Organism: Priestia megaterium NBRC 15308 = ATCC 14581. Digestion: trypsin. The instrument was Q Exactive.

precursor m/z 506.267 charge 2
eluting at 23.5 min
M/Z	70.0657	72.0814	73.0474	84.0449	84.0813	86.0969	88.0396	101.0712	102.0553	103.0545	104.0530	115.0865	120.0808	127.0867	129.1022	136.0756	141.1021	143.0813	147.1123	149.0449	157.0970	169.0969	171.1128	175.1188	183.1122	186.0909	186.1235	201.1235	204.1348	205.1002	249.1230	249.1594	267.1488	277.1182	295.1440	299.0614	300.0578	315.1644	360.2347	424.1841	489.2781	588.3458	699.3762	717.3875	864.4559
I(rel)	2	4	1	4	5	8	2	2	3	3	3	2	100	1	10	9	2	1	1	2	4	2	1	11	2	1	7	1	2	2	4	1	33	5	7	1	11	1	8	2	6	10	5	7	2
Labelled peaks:
imm(V) 72.0814
imm(E-H2O) 84.0449
imm(K-NH3) 84.0813
imm(E) 102.0553
imm(F) 120.0808
y_1 175.1188
int GK 186.1235
int FE-CO 249.1230
a_2 267.1488
int FE 277.1182
b_2 295.1440
int EGK 315.1644
y_3 360.2347
b_3 424.1841
y_4 489.2781
y_5 588.3458
y_6-H2O 699.3762
y_6 717.3875
y_7 864.4559
Matches:
1) FFEVEGKR, 0.99
PTMs: none; Molecular formula: C47H70N12O13; Matched intensity: 74%; Backbone bonds with an ion: 6 of 7; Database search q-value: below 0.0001; Protein match: DUF1797 family protein (BG04_3621, A0A0B6ATH9); Protein positions: 27-34; Organism: Priestia megaterium